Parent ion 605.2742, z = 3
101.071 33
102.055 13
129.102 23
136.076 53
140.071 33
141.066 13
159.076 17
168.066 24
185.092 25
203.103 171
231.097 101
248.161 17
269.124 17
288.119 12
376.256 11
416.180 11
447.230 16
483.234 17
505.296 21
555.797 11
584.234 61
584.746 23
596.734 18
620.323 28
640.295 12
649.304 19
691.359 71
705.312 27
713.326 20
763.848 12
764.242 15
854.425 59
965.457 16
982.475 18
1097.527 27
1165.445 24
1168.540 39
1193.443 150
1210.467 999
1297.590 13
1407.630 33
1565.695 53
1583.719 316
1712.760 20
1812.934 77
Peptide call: TEGTQEADQYADEKTK
P(correct): 99%
Competing matches: none close
Formula: C74H116N20O33 | Theoretical neutral mass: 1812.8014 Da | Error: -0.3 ppm | Matched intensity: 46%
Ions assigned: 1583.72 = y14 | 203.10 = a2 | 231.10 = b2 | 691.36 = y6 | 854.43 = y7 | 136.08 = imm Y | 1565.70 = y14-H2O | 1168.54 = y10 | 1407.63 = y12-H2O | 101.07 = imm Q | 620.32 = y5 | 1097.53 = y9 | 129.10 = y1-H2O | 505.30 = y4 | 713.33 = y12++ | 1712.76 = y15 | 649.30 = y11++ | 982.48 = y8 | 248.16 = y2 | 159.08 = GT internal | 483.23 = y8-NH3++ | 965.46 = y8-NH3 | 1297.59 = y11 | 102.06 = imm E | 141.07 = GT-H2O internal | 763.85 = y13++ | 288.12 = b3 | 640.30 = y11-H2O++ | 416.18 = EGTQ internal | 376.26 = y3

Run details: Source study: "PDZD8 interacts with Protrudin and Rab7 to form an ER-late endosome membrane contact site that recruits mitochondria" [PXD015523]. The sample was obtained from Homo sapiens. Recorded for this sample: strain: HCT116; material: cells; treatment: DSP crosslinking; extract: immunoprecipitation, on-bead tryptic digest. Proteolytic enzyme: trypsin. MS instrument: Q Exactive Plus. The software merged each recognised isotope cluster into one peak at charge 1.